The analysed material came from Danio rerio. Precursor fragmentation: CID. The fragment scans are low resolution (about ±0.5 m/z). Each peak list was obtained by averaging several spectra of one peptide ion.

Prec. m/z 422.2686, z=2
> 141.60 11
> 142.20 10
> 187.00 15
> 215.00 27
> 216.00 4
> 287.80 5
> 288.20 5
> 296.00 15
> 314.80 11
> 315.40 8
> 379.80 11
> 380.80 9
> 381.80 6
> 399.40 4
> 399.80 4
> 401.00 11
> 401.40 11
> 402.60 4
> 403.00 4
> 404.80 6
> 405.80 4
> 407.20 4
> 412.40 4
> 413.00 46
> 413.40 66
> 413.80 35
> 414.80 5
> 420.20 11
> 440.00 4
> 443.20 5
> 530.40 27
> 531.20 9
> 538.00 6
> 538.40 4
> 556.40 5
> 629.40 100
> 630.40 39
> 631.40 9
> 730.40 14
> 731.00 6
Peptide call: ITVELLR
ID confidence: 99%
Chemical formula: C38H70N10O11
Explained intensity: 58%
Order not fixed by the main ion series: L6-R7
Marked peaks:
629.40	y5
413.40	precursor-H2O 2+
630.40	y5 iso1
215.00	b2
530.40	y4
296.00	b3-H2O
187.00	a2
730.40	y6
401.40	y3
315.40	y5 2+
443.20	b4
288.20	y2
556.40	b5
538.40	b5-H2O